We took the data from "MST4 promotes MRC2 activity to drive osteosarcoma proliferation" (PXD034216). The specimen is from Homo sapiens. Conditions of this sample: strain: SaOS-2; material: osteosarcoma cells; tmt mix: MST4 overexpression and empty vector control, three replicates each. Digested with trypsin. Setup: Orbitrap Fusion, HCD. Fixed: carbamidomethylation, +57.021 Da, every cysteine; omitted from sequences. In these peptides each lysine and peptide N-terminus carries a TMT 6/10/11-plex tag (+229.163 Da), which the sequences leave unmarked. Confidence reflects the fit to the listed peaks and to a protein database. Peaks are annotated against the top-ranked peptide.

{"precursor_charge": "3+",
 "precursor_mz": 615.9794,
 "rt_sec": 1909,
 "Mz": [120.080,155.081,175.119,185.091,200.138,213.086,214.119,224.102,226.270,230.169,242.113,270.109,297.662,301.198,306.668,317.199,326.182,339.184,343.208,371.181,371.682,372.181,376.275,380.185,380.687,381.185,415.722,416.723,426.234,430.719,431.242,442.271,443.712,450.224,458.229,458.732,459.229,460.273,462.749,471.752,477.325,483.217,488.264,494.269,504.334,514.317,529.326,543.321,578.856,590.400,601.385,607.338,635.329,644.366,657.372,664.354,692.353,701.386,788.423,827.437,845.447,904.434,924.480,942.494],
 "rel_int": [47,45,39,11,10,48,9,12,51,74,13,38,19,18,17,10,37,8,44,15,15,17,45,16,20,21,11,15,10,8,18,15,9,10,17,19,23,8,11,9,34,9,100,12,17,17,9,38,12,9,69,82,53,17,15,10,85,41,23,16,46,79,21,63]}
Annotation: 175.12 = y1, 343.21 = y3, 442.27 = y4, 543.32 = y5, 644.37 = y6, 701.39 = y7, 788.42 = y8, 845.45 = y9, 942.49 = y10, 471.75 = y10++, 317.20 = b1, 431.24 = b3, 488.26 = b4, 635.33 = b5, 692.35 = b6, 904.43 = b8, 326.18 = y3-NH3, 827.44 = y9-H2O, 924.48 = y10-H2O, 462.75 = y10-H2O++, 607.34 = a5, 664.35 = a6, 155.08 = internal GP, 185.09 = internal PD-CO, 213.09 = internal PD, 224.10 = internal PGS-H2O, 242.11 = internal PGS, 270.11 = internal GPD, 120.08 = imm F, 230.17 = tag ion
Leading candidate: SGGGFGPDPGSGTTVPAR
ID confidence: 99%
Modifications: only the fixed ones; Chemical formula: C76[13C]4H125N22[15N]O27; Calculated mass: 1844.9220 Da; Mass error: -3.0 ppm; Intensity explained: 65%; Bond coverage: 14 of 17; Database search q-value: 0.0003; Species: Homo sapiens; Measured neutral mass: 1844.916 Da; Order taken from the database: P7-D8, P16-A17